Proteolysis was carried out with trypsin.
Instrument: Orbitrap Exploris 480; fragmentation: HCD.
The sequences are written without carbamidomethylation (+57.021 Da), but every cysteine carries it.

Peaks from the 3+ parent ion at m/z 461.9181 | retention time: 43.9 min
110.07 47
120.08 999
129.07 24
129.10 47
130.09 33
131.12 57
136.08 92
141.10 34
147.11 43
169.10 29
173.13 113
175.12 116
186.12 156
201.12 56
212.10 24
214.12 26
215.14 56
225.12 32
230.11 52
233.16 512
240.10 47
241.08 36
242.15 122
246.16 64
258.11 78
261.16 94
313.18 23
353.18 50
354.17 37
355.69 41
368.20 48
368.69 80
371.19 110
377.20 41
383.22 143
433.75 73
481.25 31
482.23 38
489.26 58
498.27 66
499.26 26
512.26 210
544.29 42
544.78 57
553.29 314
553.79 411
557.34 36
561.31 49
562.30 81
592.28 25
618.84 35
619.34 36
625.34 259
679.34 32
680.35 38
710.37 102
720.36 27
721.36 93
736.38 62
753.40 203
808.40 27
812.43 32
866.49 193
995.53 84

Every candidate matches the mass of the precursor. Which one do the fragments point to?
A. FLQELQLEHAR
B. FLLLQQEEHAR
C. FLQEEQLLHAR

(A)
Matched b and y ions stand at 15 for A, 7 for B and 10 for C.

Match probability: 0.99
Fragment assignments: 175.12 is y1 | 246.16 is y2 | 383.22 is y3 | 512.26 is y4 | 625.34 is y5 | 313.18 is y5(2+) | 753.40 is y6 | 377.20 is y6(2+) | 866.49 is y7 | 433.75 is y7(2+) | 995.53 is y8 | 498.27 is y8(2+) | 562.30 is y9(2+) | 618.84 is y10(2+) | 261.16 is b2 | 736.38 is y6-NH3 | 368.20 is y6-H2O(2+) | 368.69 is y6-NH3(2+) | 489.26 is y8-H2O(2+) | 553.29 is y9-H2O(2+) | 553.79 is y9-NH3(2+) | 233.16 is a2 | 230.11 is int. QE-CO | 240.10 is int. QE-H2O | 242.15 is int. LQ | 258.11 is int. QE | 353.18 is int. LQE-H2O | 371.19 is int. LQE | 110.07 is immonium H | 120.08 is immonium F | 619.34 is y10(2+) M+1